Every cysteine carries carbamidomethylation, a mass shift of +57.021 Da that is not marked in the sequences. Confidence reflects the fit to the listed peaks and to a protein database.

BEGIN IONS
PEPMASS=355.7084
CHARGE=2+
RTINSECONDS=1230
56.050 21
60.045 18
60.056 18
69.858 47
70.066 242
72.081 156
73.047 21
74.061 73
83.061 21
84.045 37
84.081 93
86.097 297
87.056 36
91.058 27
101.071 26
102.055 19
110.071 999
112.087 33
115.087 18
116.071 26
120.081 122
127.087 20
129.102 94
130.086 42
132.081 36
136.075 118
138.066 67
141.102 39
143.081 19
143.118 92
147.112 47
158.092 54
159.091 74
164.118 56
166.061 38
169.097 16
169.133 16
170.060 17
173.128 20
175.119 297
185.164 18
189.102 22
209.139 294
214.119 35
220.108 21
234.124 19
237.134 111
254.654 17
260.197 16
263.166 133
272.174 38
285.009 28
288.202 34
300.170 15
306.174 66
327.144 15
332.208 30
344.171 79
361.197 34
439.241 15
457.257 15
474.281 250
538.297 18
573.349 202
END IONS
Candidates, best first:
  AGPGRPR | medium
Measured neutral mass: 709.402 Da
Assignments: 70.066 -> imm(P), 101.071 -> a2, 112.087 -> imm(R-NH3), 158.092 -> y1-NH3, 175.119 -> y1, 272.174 -> y2, 439.241 -> b5

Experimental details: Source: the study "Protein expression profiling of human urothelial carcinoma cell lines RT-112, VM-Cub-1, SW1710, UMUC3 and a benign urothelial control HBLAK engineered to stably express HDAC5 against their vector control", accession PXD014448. The sample material stems from Homo sapiens. Cells lysed in urea/thiourea/CHAPS buffer, proteins stacked in acrylamide gel, in-gel trypsin digestion; label-free LC-MS on Ultimate 3000 RSLC with 2 h gradient and Q Exactive Plus, data-dependent top10; MaxQuant LFQ. Experimental condition: strain: UM-UC-3; material: cultured cells; genotype: HDAC5 overexpression (lentiviral); health: urothelial carcinoma; medium: DMEM GlutaMAX with 10% fetal calf serum. Proteins were subjected to digestion with trypsin. The fragmentation method was HCD.